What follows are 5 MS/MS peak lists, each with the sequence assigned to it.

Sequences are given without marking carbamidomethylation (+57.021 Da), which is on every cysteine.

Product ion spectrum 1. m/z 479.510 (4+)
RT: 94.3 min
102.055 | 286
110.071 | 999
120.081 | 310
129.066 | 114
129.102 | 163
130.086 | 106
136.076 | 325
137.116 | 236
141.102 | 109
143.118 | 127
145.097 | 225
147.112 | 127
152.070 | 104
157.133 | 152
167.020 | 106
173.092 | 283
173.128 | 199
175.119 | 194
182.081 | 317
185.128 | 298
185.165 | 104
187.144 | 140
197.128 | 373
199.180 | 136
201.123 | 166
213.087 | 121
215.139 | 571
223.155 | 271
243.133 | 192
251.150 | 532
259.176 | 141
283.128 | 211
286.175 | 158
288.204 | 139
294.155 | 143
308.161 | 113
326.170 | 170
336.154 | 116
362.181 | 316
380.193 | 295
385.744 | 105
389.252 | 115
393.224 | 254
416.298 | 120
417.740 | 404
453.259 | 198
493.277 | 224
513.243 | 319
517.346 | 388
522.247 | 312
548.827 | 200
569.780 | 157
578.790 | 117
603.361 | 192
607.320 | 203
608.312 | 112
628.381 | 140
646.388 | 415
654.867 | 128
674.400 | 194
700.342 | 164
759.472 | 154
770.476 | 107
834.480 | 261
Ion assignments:
b2 +HL: 251.150
b3 +E: 380.193
b4 +I: 493.277
b5 +N: 607.320
b9^2+: 522.247
b10^2+ +I: 578.790
y1-H2O: 129.066
b3-H2O: 362.181
b9-H2O^2+: 513.243
b10-H2O^2+: 569.780
a2: 223.155
Imm-E: 102.055
Imm-H: 110.071
Best match: HLEINPDHSIIETLRQ (85%) or something unlisted (15%)
Elemental formula: C83H135N25O27 | Calculated monoisotopic mass: 1913.9959 Da | Order taken from the database: H1-L2, P6-S9, I11-Q16

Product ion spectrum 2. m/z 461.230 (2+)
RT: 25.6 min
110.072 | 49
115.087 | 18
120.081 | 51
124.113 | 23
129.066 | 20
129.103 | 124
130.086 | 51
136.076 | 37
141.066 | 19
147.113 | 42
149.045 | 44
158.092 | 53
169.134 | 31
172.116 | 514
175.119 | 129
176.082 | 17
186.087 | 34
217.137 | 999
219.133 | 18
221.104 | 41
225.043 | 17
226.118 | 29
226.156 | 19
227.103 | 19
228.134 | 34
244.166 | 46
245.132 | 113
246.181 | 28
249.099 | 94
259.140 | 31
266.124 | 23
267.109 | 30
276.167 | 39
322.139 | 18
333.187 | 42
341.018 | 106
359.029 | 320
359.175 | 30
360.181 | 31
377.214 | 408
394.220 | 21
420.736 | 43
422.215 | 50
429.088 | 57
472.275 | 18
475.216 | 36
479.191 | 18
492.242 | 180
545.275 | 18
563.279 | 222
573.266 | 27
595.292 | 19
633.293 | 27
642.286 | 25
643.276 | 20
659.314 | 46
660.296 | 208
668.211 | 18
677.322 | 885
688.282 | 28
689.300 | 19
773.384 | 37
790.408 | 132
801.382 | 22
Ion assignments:
y1 +R: 175.119
y2 +T: 276.167
y3 +T: 377.214
y4 +D: 492.242
y5 +A: 563.279
y6 +N: 677.322
y7 +L: 790.408
b2 +ML: 245.132
b3 +N: 359.175
y1-NH3: 158.092
y2-NH3: 259.140
y4-NH3: 475.216
y6-H2O: 659.314
y6-NH3: 660.296
y7-NH3: 773.384
a2: 217.137
internal NA: 186.087
internal LN: 228.134
Best match: MLNADTTR (90%)
Elemental formula: C36H64N12O14S | Calculated monoisotopic mass: 920.4386 Da | Order taken from the database: none

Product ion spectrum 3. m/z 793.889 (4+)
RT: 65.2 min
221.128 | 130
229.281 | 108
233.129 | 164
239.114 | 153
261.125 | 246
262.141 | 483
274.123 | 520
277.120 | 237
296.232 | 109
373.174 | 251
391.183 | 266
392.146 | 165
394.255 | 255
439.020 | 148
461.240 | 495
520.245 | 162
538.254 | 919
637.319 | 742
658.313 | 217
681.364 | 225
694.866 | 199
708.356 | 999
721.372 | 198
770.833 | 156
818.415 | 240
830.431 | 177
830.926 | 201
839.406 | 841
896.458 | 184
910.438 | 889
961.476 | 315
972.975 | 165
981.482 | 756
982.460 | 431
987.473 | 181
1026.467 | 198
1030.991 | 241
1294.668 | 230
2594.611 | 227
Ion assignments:
y2 +DK: 262.141
y3 +E: 391.183
y4 +F: 538.254
y5 +V: 637.319
y6 +A: 708.356
y7 +M: 839.406
y8 +A: 910.438
y9 +A: 981.482
y19^2+: 987.473
b4: 461.240
b15^2+: 830.431
y3-H2O: 373.174
y4-H2O: 520.245
b13-H2O^2+: 721.372
b20-H2O^2+: 1030.991
internal YP-CO: 233.129
internal YP: 261.125
internal AAM: 274.123
internal FE: 277.120
internal FED: 392.146
b15^2+ isotope: 830.926
Best match: SIYPHGSTDKLPYVTMGSGSLAAMAVFEDK (90%)
Elemental formula: C141H218N34O45S2 | Calculated monoisotopic mass: 3171.5257 Da | Order taken from the database: S1-P4, H5-L11, P12-T15, M16-L21, D29-K30

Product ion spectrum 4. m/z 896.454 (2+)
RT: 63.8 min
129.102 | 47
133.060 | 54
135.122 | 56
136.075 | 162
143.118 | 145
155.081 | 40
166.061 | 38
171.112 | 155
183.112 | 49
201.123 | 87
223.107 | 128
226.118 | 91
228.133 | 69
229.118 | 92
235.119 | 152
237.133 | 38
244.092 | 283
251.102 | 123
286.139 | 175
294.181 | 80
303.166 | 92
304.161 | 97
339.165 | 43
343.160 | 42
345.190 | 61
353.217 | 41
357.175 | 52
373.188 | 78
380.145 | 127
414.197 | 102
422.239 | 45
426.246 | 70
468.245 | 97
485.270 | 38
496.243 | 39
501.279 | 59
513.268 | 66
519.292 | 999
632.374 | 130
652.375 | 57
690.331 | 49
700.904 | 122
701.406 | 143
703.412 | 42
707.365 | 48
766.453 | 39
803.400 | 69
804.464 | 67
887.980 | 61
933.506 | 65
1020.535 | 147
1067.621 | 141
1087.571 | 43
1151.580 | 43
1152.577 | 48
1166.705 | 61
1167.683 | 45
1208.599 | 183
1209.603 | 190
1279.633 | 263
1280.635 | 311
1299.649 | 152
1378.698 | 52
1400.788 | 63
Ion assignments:
y2 +FK: 294.181
y4 +GA: 422.239
y5 +P: 519.292
y6 +L: 632.374
y7 +A: 703.412
y8 +T: 804.464
y9 +E: 933.506
y10 +S: 1020.535
y11 +M: 1151.580
y12 +G: 1208.599
y13 +A: 1279.633
y14 +V: 1378.698
b2 +GL: 171.112
b3 +D: 286.139
b4 +Q: 414.197
b5 +V: 513.268
y1-H2O: 129.102
b5-NH3: 496.243
a2: 143.118
a5: 485.270
internal PG: 155.081
internal LD-CO: 201.123
internal PGA: 226.118
internal QV: 228.133
internal LD: 229.118
internal DQ: 244.092
internal DQV: 343.160
internal LDQ: 357.175
internal PGAF: 373.188
y11 isotope: 1152.577
y12 isotope: 1209.603
y13 isotope: 1280.635
Best match: GLDQVAGMSETALPGAFK (99%)
Elemental formula: C78H126N20O26S | Calculated monoisotopic mass: 1790.8873 Da | Order taken from the database: G1-L2, G15-A16, F17-K18

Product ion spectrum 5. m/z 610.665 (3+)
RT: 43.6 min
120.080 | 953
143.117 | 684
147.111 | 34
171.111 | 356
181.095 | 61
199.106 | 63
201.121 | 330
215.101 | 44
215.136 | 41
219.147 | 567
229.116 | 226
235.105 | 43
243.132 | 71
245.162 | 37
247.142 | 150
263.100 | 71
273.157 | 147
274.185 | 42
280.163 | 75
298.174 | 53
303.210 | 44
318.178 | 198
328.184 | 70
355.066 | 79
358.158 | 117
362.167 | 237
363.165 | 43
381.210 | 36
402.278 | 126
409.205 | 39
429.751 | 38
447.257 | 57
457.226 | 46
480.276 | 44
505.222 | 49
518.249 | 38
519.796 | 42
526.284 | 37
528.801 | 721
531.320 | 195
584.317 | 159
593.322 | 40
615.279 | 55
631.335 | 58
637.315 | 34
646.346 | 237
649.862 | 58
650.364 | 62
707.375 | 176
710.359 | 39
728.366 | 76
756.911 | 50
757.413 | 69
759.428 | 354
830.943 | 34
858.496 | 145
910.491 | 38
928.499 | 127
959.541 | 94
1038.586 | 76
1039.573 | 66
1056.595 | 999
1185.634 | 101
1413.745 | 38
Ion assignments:
y9: 1056.595
y9^2+: 528.801
y10 +E: 1185.634
y10^2+: 593.322
y11^2+ +L: 649.862
y12 +D: 1413.745
y12^2+: 707.375
y13^2+ +V: 756.911
y9-H2O^2+: 519.796
y10-H2O^2+: 584.317
y11^2+ isotope: 650.364
y13^2+ isotope: 757.413
Best match: AVFVDLEPTVIDEIRN (90%)
Elemental formula: C82H132N20O27 | Calculated monoisotopic mass: 1828.9571 Da | Order taken from the database: A1-F3, P8-N16

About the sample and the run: Taxonomy: Homo sapiens. MS2 fragmentation method: HCD.